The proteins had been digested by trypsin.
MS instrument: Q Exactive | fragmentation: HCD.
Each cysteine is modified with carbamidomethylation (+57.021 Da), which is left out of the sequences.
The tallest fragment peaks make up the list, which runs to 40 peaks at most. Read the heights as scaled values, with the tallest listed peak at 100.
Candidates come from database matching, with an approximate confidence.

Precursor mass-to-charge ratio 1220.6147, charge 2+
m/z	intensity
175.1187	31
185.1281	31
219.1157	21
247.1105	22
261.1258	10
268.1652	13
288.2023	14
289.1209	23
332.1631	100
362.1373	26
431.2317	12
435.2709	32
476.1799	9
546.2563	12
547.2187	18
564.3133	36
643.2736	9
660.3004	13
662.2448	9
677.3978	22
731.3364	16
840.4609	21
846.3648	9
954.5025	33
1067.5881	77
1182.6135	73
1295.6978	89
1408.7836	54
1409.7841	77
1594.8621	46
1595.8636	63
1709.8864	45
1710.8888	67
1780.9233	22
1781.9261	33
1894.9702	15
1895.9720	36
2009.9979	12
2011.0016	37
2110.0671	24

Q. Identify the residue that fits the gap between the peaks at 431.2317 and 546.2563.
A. Difference 115.0246, in line with aspartate (D) (residue mass 115.0269).

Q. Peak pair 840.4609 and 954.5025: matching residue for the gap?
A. Gap of 114.0416 observed, consistent with residue mass 114.0429 for asparagine (N).

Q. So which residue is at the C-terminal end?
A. Arginine (R).

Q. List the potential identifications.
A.
- AIM[Oxidation]VDNADWLLDLNYIEFLR (0.99)

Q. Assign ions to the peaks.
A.
175.1187	y1 +R
288.2023	y2 +L
435.2709	y3 +F
564.3133	y4 +E
677.3978	y5 +I
840.4609	y6 +Y
954.5025	y7 +N
1067.5881	y8 +L
1182.6135	y9 +D
1295.6978	y10 +L
1408.7836	y11 +L
1594.8621	y12 +W
1709.8864	y13 +D
1780.9233	y14 +A
1894.9702	y15 +N
2009.9979	y16 +D
185.1281	b2 +AI
332.1631	b3 +M[Oxidation]
431.2317	b4 +V
546.2563	b5 +D
660.3004	b6 +N
731.3364	b7 +A
846.3648	b8 +D
268.1652	b3-CH4SO
643.2736	b6-NH3
219.1157	int M[Oxidation]V-CO
247.1105	int M[Oxidation]V
261.1258	int IM[Oxidation]
362.1373	int M[Oxidation]VD
476.1799	int M[Oxidation]VDN
1409.7841	y11 isotope
1595.8636	y12 isotope
1710.8888	y13 isotope
1781.9261	y14 isotope